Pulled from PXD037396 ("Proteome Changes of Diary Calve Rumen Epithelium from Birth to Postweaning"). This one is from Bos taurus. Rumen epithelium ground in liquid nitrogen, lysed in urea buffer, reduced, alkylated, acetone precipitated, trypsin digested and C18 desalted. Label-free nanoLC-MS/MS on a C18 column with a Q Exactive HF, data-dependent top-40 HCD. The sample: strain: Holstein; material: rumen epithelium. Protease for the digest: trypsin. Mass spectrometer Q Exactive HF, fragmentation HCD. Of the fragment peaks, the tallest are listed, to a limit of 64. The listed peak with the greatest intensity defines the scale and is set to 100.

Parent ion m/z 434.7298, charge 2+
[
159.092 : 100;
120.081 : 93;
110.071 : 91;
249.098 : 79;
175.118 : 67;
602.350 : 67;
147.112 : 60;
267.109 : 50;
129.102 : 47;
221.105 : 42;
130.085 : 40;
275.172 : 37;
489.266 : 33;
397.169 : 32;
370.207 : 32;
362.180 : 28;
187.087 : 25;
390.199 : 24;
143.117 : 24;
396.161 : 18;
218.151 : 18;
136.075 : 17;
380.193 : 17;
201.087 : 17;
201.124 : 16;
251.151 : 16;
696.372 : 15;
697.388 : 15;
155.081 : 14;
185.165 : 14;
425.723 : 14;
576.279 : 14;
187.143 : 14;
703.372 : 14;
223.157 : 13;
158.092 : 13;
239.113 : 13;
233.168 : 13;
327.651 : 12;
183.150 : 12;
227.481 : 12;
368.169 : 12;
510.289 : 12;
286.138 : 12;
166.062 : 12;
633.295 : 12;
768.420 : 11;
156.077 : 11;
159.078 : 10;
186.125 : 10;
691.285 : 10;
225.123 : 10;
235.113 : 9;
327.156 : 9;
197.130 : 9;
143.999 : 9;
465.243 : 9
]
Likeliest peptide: EHLVDGAK (0.99)
Modifications: none
Molecular formula: C37H61N11O13
Error: +0.0 ppm
Backbone bonds with an ion: 7 of 7
Measured neutral mass: 867.445 Da
Peak assignments:
immonium H 110.071
y1-H2O 129.102
y1-NH3 130.085
y1 147.112
y4-NH3²⁺ 187.087
y2-NH3 201.124
y2 218.151
int HL-CO 223.157
a2 239.113
b2-H2O 249.098
int HL 251.151
b2 267.109
y3 275.172
b3-H2O 362.180
y7²⁺ 370.207
b3 380.193
y4 390.199
parent-H2O²⁺ 425.723
int HLVD 465.243
y5 489.266
b5-H2O 576.279
y6 602.350
b6-H2O 633.295